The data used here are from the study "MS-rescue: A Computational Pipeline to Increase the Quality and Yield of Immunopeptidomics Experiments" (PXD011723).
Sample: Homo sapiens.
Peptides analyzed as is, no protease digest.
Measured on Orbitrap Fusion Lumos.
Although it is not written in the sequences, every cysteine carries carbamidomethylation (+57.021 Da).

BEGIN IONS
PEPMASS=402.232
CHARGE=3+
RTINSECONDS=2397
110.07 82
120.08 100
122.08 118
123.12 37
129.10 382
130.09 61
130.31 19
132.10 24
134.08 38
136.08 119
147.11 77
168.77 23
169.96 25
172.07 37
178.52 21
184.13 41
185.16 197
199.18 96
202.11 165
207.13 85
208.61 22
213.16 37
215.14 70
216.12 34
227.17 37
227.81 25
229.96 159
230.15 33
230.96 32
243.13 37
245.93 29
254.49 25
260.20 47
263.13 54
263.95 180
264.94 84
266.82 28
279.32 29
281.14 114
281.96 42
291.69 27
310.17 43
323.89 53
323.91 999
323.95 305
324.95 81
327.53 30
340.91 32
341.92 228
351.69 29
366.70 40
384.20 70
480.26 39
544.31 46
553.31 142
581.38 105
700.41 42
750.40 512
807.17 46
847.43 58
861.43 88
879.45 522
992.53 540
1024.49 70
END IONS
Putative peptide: VLLEHRFYK, near certain
Modified residues: none; Monoisotopic mass: 1203.6764 Da; Share of listed intensity explained: 42%; Bonds covered: 6 of 8; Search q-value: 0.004; From protein: Differentially expressed in FDCP 8 homolog (DEF8, Q6ZN54)
Labelled peaks: 147.11: y1 | 310.17: y2 | 750.40: y5 | 879.45: y6 | 992.53: y7 | 553.31: y8²⁺ | 213.16: b2 | 129.10: y1-H2O | 130.09: y1-NH3 | 861.43: y6-H2O | 544.31: y8-H2O²⁺ | 185.16: a2 | 110.07: immonium H | 120.08: immonium F | 136.08: immonium Y